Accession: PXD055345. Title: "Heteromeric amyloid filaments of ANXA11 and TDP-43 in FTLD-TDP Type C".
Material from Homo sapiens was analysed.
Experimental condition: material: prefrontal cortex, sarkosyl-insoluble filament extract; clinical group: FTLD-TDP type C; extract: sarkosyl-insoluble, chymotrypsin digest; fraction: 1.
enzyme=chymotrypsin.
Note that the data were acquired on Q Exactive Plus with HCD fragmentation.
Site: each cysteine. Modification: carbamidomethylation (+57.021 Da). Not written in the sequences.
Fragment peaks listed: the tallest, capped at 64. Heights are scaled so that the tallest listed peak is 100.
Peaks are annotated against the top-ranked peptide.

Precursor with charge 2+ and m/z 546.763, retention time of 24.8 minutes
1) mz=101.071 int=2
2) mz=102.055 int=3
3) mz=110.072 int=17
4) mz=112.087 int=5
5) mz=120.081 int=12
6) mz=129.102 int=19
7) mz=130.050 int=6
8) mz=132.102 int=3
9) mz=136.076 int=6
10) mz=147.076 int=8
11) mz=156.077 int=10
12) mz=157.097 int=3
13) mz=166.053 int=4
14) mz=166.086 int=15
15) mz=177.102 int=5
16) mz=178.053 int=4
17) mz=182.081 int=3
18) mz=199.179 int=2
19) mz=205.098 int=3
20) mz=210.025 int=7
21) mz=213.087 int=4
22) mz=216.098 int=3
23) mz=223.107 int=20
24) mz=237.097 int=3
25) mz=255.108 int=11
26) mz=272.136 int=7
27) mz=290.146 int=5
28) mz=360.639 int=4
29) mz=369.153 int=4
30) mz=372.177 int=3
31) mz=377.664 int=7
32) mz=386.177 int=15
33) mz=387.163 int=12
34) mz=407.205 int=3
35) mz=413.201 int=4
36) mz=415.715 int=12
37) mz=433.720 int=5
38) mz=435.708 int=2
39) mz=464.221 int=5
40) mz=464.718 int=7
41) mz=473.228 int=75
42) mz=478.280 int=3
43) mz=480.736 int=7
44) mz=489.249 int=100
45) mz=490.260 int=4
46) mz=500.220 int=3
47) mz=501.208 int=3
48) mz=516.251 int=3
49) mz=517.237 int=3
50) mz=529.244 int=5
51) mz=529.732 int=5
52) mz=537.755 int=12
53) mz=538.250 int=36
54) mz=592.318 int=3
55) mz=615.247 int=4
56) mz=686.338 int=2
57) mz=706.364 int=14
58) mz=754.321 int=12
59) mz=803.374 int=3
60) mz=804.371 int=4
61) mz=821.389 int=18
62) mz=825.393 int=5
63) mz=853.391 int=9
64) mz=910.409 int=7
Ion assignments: 166.086 (y1), 223.107 (y2), 478.280 (y4), 592.318 (y5), 706.364 (y6), 821.389 (y7), 489.249 (y8++), 272.136 (b2), 387.163 (b3), 501.208 (b4), 615.247 (b5), 386.177 (b6++), 435.708 (b7++), 464.221 (b8++), 205.098 (y2-H2O), 803.374 (y7-H2O), 804.371 (y7-NH3), 480.736 (y8-NH3++), 255.108 (b2-NH3), 369.153 (b3-H2O), 754.321 (b6-NH3), 377.664 (b6-NH3++), 853.391 (b7-NH3), 910.409 (b8-NH3), 537.755 (precursor-H2O++), 538.250 (precursor-NH3++), 129.102 (internal VG-CO), 157.097 (internal VG), 500.220 (internal RDNN), 112.087 (imm. R-NH3), 120.081 (imm. F)
Likeliest peptide: DRDNNRVGF (confidence 99%)
PTMs: none; Monoisotopic mass: 1091.5108 Da; Bonds covered: 8 of 8; Protein's organism: Homo sapiens; Observed mass: 1091.511 Da; Residues the ladder does not order: none